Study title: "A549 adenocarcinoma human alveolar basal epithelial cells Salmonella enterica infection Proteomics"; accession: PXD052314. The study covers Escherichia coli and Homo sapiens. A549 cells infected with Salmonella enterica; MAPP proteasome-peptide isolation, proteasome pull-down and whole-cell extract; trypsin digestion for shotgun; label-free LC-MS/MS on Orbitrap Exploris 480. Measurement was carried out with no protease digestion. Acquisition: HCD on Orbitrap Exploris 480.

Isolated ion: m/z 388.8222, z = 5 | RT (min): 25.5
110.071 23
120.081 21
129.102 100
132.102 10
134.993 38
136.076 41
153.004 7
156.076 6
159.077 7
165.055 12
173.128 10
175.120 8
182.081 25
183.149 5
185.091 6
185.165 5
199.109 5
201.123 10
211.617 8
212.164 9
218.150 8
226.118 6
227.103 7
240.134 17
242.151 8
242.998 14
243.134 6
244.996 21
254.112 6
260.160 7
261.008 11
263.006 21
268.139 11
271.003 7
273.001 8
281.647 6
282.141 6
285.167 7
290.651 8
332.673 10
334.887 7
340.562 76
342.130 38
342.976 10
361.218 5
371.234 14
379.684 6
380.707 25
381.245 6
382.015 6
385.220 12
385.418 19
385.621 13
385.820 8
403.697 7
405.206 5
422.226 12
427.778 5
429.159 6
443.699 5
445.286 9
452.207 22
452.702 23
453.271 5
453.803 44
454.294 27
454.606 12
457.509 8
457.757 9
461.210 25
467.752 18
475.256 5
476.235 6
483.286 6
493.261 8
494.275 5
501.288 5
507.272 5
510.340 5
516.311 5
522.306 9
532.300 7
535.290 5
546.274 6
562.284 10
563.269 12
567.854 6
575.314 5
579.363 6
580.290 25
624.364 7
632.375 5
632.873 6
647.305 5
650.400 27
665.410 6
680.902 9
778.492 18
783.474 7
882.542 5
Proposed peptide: QRHASPEDIKKAYRKL
Estimated probability: 0.99
PTMs: none | Calculated mass: 1939.0752 Da | Share of listed intensity explained: 49% | Bond coverage: 12 of 15 | Taxon: Homo sapiens | Stretches of unproven order: Q1-R2, Y13-K15
Explained peaks: 110.07 imm(H), 132.10 y1, 136.08 imm(Y), 159.08 internal AS, 185.09 internal SP, 199.11 internal PE-CO, 211.62 b3++, 227.10 internal PE, 268.14 b2-NH3, 281.65 b5-H2O++, 282.14 b5-NH3++, 285.17 b2, 290.65 b5++, 340.56 y8+++, 342.13 internal PED, 385.22 precursor-H2O^5, 385.42 precursor-NH3^5, 385.62 precursor-NH3^5 isotope, 385.82 precursor-NH3^5 2nd isotope, 403.70 b7++, 405.21 b3-NH3, 422.23 b3, 429.16 internal SPED, 445.29 y7-NH3++, 452.21 b8-H2O++, 452.70 b8-NH3++, 453.80 y7++, 461.21 b8++, 475.26 b4-H2O, 476.24 b4-NH3, 483.29 y12+++, 493.26 b4, 510.34 y8++, 562.28 b5-H2O, 563.27 b5-NH3, 567.85 y9++, 579.36 y4, 580.29 b5, 632.38 y10++, 632.87 y10++ isotope, 650.40 y5, 680.90 y11++, 778.49 y6